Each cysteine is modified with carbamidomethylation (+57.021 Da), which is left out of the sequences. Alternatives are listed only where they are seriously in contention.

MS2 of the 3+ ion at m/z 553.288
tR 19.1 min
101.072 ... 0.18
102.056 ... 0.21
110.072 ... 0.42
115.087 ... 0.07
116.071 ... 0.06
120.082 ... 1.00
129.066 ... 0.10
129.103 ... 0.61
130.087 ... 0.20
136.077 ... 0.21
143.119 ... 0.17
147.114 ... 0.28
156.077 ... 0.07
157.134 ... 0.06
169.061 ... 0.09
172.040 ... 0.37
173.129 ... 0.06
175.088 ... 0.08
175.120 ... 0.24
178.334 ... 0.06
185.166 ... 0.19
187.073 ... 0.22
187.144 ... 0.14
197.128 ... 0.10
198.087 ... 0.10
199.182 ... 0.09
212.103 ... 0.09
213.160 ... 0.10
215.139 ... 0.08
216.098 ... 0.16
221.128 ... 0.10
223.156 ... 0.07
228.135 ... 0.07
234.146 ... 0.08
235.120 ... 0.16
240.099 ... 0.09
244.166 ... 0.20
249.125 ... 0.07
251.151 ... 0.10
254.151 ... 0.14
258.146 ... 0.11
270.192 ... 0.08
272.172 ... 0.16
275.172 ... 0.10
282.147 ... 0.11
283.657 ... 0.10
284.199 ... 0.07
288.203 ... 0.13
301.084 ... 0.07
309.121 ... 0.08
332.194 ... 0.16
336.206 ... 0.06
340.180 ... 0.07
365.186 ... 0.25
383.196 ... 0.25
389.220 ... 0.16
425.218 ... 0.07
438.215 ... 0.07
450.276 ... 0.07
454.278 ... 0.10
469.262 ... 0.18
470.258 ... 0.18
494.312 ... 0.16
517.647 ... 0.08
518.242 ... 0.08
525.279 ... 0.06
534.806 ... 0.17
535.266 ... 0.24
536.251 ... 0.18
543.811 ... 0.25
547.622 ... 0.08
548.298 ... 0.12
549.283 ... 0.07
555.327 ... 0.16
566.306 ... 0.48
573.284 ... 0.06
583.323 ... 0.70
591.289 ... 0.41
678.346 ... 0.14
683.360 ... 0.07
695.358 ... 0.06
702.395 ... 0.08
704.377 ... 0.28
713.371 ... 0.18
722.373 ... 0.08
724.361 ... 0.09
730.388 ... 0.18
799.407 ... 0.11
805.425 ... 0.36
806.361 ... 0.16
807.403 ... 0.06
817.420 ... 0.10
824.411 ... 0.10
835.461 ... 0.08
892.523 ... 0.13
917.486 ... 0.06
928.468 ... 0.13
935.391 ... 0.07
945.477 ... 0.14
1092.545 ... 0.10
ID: RLPSEFSQFPHGQK
Posterior probability: 99%
PTMs: none | Calculated monoisotopic mass: 1656.8372 Da | Share of listed intensity explained: 41% | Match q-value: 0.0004 | Protein match: Semenogelin-1 (SEMG1, P04279) | Neutral mass: 1656.842 Da | Peptide ends: one end was not made by the enzyme | Residues the ladder does not order: R1-L2, P3-S4, P10-H11
Peak labels:
  101.07 immonium Q
  102.06 immonium E
  110.07 immonium H
  120.08 immonium F
  129.10 y1-H2O
  130.09 y1-NH3
  147.11 y1
  175.12 b3-H2O^2
  258.15 y2-NH3
  270.19 b2
  275.17 y2
  283.66 y5^2
  332.19 y3
  454.28 b4
  547.62 prec-NH3^3
  549.28 y5-NH3
  555.33 a5
  566.31 y5
  583.32 b5
  702.40 a6
  713.37 y6
  730.39 b6
  799.41 b7-H2O
  817.42 b7
  824.41 y7-NH3
  917.49 a8
  928.47 y8
  945.48 b8
  1092.55 b9

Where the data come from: Species of origin: Homo sapiens. The sample: material: sperm; extract: acid-extracted protamines, gel bands of protamine 1 and 2. Protease used: trypsin. Data were collected on Orbitrap Fusion Lumos.